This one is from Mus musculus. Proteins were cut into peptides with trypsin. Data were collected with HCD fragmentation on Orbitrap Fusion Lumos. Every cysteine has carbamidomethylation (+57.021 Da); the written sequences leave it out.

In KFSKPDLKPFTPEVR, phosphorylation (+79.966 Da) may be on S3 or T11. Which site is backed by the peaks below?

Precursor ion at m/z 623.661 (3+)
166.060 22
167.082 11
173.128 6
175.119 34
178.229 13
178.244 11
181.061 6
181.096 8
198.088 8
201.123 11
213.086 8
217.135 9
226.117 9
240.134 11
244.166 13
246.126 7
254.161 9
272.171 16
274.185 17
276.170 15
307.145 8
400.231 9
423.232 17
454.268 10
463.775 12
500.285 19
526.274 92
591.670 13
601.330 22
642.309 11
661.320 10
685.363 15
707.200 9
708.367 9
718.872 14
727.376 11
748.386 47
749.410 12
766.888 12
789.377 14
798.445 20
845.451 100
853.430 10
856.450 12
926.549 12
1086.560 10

The assignment to S3 agrees with y5 at 601.330, y6 at 748.386 and y7 at 845.451, while the assignment to T11 does not. The modification is assigned to S3: KFS[Phospho]KPDLKPFTPEVR.

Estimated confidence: 99%
Peak identities: y1 (175.119) | b3-H2O 2+ (213.086) | y2 (274.185) | b2 (276.170) | y7 2+ (423.232) | KPDL internal (454.268) | b8-H3PO4 2+ (463.775) | y4 (500.285) | y5 (601.330) | b6-H3PO4 (685.363) | y6 (748.386) | b13-H3PO4 2+ (749.410) | b13-H2O 2+ (789.377) | b7-H3PO4 (798.445) | y7 (845.451) | b8-H3PO4 (926.549)